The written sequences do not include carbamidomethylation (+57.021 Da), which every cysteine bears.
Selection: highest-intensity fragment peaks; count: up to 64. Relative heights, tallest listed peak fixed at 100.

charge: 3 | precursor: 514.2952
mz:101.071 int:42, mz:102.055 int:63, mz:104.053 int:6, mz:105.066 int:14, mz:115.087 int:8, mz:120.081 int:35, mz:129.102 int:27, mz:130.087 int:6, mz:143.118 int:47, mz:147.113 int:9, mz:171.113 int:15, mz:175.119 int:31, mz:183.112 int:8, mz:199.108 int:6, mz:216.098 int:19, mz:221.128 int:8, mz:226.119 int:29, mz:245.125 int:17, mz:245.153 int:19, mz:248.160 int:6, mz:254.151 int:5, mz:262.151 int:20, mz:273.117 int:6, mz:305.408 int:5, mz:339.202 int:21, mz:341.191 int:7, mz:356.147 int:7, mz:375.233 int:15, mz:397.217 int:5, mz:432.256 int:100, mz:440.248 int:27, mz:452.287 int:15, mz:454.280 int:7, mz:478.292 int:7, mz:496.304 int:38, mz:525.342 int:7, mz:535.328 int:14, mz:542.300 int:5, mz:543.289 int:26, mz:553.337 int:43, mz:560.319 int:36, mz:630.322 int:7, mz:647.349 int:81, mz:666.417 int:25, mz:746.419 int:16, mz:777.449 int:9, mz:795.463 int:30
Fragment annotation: 175.119 = y1 +R, 262.151 = y2 +S, 375.233 = y3 +L, 432.256 = y4 +G, 560.319 = y5 +Q, 647.349 = y6 +S, 746.419 = y7 +V, 199.108 = b2 +TP, 440.248 = b4 +QL, 553.337 = b5 +L, 666.417 = b6 +L, 795.463 = b7 +E, 245.125 = y2-NH3, 542.300 = y5-H2O, 543.289 = y5-NH3, 630.322 = y6-NH3, 535.328 = b5-H2O, 777.449 = b7-H2O, 171.113 = a2, 525.342 = a5, 216.098 = int SQ, 226.119 = int PQ, 273.117 = int SQG, 339.202 = int PQL, 452.287 = int PQLL, 101.071 = Imm-Q, 102.055 = Imm-E
Peptide call: TPQLLLEVSQGLSR
Est. probability: 99%
PTMs: none; Precursor error: +1.1 ppm; Bond coverage: 11 of 13; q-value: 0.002; Neutral mass: 1539.864 Da; Termini: one end was not made by the enzyme; Residues the ladder does not order: T1-P2, Q3-L4

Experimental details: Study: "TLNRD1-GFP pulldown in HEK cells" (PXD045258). Organism(s): Homo sapiens. Sample details: strain: HEK293T; material: cell lysate; genotype: transient expression of GFP-TLNRD1; treatment: GFP-TLNRD1 bait; medium: DMEM with 10% fetal bovine serum; extract: GFP-Trap pulldown. Digestion was done with trypsin. Acquisition details: instrument Orbitrap Fusion Lumos, fragmentation HCD.